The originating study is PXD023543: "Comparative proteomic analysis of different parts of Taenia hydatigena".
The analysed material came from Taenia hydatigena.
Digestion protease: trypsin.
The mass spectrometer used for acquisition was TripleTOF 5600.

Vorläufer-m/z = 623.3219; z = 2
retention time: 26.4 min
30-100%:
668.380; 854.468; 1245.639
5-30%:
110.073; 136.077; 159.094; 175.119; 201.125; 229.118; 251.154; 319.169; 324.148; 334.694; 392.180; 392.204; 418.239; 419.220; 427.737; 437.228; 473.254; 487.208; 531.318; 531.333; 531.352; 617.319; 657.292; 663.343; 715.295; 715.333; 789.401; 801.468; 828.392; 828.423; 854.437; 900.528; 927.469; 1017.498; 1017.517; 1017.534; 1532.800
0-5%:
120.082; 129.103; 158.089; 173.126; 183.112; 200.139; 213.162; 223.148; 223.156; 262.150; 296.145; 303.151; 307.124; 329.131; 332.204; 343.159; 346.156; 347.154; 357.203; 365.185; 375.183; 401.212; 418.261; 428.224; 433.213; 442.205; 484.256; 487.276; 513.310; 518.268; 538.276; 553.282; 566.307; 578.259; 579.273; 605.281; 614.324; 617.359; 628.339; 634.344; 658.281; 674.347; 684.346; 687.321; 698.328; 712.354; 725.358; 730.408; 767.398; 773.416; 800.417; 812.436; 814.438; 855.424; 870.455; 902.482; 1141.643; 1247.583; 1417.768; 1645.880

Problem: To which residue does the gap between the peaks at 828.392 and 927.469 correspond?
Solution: The residue mass of valine (V) is 99.068, which matches the gap of 99.077.

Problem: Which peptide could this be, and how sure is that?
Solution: DLYWHLVGSR (very high)

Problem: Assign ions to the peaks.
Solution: 110.073 = immonium H, 136.077 = immonium Y, 159.094 = immonium W, 175.119 = y1, 201.125 = a2, 229.118 = b2, 262.150 = y2, 319.169 = y3, 334.694 = y6²⁺, 392.180 = b3, 401.212 = y4-NH3, 418.239 = y4, 419.220 = y7-NH3²⁺, 427.737 = y7²⁺, 437.228 = int(WHL), 487.208 = int(YWH), 513.310 = y5-H2O, 531.318 = y5, 578.259 = b4, 614.324 = parent-H2O²⁺, 668.380 = y6, 828.392 = b6, 854.468 = y7, 927.469 = b7, 1017.534 = y8, 1245.639 = parent

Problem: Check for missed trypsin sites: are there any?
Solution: No missed sites.

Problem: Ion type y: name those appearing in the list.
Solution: y1, y2, y3, y4, y5, y6, y7 and y8.

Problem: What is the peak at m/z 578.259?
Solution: m/z 578.259 corresponds to b4, i.e. the first 4 residues (DLYW), charge 1+.

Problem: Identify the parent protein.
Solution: Hillarin (TcWFU_004277, A0ABR4QQT5, Taenia crassiceps), residues 129 to 138; number of other genes with the same peptide: 1.